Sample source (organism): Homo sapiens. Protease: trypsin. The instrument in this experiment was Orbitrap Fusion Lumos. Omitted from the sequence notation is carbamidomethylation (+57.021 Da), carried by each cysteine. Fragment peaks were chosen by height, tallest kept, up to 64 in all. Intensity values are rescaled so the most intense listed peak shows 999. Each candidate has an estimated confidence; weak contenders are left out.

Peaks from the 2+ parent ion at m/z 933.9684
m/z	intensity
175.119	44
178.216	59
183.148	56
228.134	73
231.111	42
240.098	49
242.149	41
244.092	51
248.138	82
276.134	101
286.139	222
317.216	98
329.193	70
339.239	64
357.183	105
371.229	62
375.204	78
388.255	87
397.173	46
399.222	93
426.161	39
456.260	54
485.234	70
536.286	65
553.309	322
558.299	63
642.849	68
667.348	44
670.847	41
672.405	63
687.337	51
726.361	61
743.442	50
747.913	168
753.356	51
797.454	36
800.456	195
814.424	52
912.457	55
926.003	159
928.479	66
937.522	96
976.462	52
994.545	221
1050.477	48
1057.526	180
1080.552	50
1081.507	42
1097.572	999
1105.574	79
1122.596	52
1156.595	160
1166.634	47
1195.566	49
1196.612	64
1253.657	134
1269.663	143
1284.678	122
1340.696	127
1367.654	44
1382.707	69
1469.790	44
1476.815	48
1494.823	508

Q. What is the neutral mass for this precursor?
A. First m/z − 1.00728, then × 2: 1865.922 Da.

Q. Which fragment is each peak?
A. {"y(1) +R": 175.119, "y(4) +PPS": 456.260, "y(5) +P": 553.309, "y(6) +N": 667.348, "y(7) +F": 814.424, "y(10) +PSV": 1097.572, "y(12) +GV": 1253.657, "y(13) +E": 1382.707, "b(2) +LN": 228.134, "b(4) +EQ": 485.234, "y(5)-NH3": 536.286, "y(10)-NH3": 1080.552, "int(EGV)": 286.139}

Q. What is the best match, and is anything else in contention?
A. LNEQEGVPSVFNPPPSR (almost certain)

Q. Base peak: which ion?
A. m/z 1097.572 is identified as y(10), representing the last 10 residues (PSVFNPPPSR), charge 1+.

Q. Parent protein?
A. FAS-associated factor 2 (FAF2, Q96CS3), residues 51 to 67.